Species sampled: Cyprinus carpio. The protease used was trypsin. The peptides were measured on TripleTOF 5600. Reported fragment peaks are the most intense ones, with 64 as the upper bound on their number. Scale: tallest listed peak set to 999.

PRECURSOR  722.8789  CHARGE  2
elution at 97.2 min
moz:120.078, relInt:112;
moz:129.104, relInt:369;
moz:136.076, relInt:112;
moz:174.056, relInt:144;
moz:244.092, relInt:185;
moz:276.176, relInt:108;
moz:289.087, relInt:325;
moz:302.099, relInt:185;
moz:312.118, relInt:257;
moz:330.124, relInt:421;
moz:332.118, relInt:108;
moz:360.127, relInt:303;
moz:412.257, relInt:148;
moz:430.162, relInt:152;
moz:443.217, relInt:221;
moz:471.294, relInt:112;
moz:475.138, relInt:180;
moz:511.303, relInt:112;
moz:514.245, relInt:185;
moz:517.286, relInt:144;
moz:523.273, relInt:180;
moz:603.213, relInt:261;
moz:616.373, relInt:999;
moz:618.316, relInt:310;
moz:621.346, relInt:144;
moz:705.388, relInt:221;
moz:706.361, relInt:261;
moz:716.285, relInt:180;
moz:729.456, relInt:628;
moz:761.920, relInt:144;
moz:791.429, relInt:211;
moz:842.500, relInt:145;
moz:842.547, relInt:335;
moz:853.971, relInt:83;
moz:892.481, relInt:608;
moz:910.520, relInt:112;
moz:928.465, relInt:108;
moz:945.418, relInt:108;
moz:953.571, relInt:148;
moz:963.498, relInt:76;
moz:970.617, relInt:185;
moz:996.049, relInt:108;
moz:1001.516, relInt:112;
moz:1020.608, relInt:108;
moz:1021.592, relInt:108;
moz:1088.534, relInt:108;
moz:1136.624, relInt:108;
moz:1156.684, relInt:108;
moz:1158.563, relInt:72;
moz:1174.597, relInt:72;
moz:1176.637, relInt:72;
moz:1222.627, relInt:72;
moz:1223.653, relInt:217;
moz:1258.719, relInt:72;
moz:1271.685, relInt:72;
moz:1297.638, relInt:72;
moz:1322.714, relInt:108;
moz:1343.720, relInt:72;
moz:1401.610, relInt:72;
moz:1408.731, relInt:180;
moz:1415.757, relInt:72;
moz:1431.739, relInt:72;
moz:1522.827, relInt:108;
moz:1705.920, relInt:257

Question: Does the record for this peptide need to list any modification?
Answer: Yes. Modification entry: acetylation on the N-terminus.

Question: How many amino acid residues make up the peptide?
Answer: The peptide has 13 residues.

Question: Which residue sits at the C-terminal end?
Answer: Residue: arginine (R).

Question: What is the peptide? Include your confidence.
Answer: (+42.01)-MDADQLLGASIIR
Probability: 99%
Alternative assignments: none

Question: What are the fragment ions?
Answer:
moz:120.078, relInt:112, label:none;
moz:129.104, relInt:369, label:none;
moz:136.076, relInt:112, label:none;
moz:174.056, relInt:144, label:b1;
moz:244.092, relInt:185, label:none;
moz:276.176, relInt:108, label:none;
moz:289.087, relInt:325, label:b2;
moz:302.099, relInt:185, label:DAD internal;
moz:312.118, relInt:257, label:none;
moz:330.124, relInt:421, label:none;
moz:332.118, relInt:108, label:none;
moz:360.127, relInt:303, label:b3;
moz:412.257, relInt:148, label:QLLG internal;
moz:430.162, relInt:152, label:none;
moz:443.217, relInt:221, label:none;
moz:471.294, relInt:112, label:y4-NH3;
moz:475.138, relInt:180, label:none;
moz:511.303, relInt:112, label:none;
moz:514.245, relInt:185, label:none;
moz:517.286, relInt:144, label:none;
moz:523.273, relInt:180, label:none;
moz:603.213, relInt:261, label:b5;
moz:616.373, relInt:999, label:y6;
moz:618.316, relInt:310, label:none;
moz:621.346, relInt:144, label:none;
moz:705.388, relInt:221, label:none;
moz:706.361, relInt:261, label:none;
moz:716.285, relInt:180, label:b6;
moz:729.456, relInt:628, label:y7;
moz:761.920, relInt:144, label:none;
moz:791.429, relInt:211, label:none;
moz:842.500, relInt:145, label:none;
moz:842.547, relInt:335, label:y8;
moz:853.971, relInt:83, label:none;
moz:892.481, relInt:608, label:none;
moz:910.520, relInt:112, label:none;
moz:928.465, relInt:108, label:none;
moz:945.418, relInt:108, label:none;
moz:953.571, relInt:148, label:y9-NH3;
moz:963.498, relInt:76, label:none;
moz:970.617, relInt:185, label:y9;
moz:996.049, relInt:108, label:none;
moz:1001.516, relInt:112, label:none;
moz:1020.608, relInt:108, label:none;
moz:1021.592, relInt:108, label:none;
moz:1088.534, relInt:108, label:none;
moz:1136.624, relInt:108, label:none;
moz:1156.684, relInt:108, label:y11;
moz:1158.563, relInt:72, label:none;
moz:1174.597, relInt:72, label:none;
moz:1176.637, relInt:72, label:none;
moz:1222.627, relInt:72, label:none;
moz:1223.653, relInt:217, label:none;
moz:1258.719, relInt:72, label:none;
moz:1271.685, relInt:72, label:y12;
moz:1297.638, relInt:72, label:none;
moz:1322.714, relInt:108, label:none;
moz:1343.720, relInt:72, label:none;
moz:1401.610, relInt:72, label:none;
moz:1408.731, relInt:180, label:none;
moz:1415.757, relInt:72, label:none;
moz:1431.739, relInt:72, label:none;
moz:1522.827, relInt:108, label:none;
moz:1705.920, relInt:257, label:none

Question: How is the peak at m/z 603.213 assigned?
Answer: m/z 603.213, ion b5, the first 5 residues (MDADQ), charge 1+.

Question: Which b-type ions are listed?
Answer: b1, b2, b3, b5 and b6.